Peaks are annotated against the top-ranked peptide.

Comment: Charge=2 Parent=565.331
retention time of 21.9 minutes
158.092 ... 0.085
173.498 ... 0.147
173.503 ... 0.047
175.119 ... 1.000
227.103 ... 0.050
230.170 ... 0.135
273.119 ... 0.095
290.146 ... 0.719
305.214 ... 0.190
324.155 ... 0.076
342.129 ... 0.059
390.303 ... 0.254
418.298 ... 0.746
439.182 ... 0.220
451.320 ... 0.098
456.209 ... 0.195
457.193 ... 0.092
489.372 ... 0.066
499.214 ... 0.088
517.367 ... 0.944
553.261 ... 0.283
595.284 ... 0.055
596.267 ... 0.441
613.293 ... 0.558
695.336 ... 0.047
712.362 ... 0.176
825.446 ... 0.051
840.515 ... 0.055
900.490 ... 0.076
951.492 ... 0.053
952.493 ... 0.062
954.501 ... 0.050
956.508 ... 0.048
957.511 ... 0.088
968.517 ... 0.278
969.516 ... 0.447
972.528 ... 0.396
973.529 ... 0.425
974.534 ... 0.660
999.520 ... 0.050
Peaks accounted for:
y1-NH3: 158.09
y1: 175.12
internal PE: 227.10
y2-NH3: 273.12
y2: 290.15
whole tag: 305.21
internal PPE: 324.16
internal PED: 342.13
a1: 390.30
b1: 418.30
internal PPED: 439.18
a2: 489.37
y4-NH3: 499.21
b2: 517.37
y5-H2O: 595.28
y5-NH3: 596.27
y5: 613.29
y6-NH3: 695.34
y6: 712.36
b5: 840.52
Matches:
1. (tmtpro)-IVPPEDR | high, 90%
Chemical formula: C44[13C]7H85N11[15N]2O15
Theoretical neutral mass: 1128.6464 Da
Intensity explained: 62%
Bonds covered: 4 of 6
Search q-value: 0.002
Source protein: NADH dehydrogenase [ubiquinone] 1 alpha subcomplex assembly factor 4 (Ndufaf4, Q9NQR8)
Location: 162-168
Protein's organism: Rattus norvegicus
Observed mass: 1128.647 Da

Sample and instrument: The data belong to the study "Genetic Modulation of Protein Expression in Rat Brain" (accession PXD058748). Biological source: Rattus norvegicus. Conditions of this sample: material: whole brain. Digestion: trypsin. Data were collected with HCD fragmentation on Orbitrap Fusion.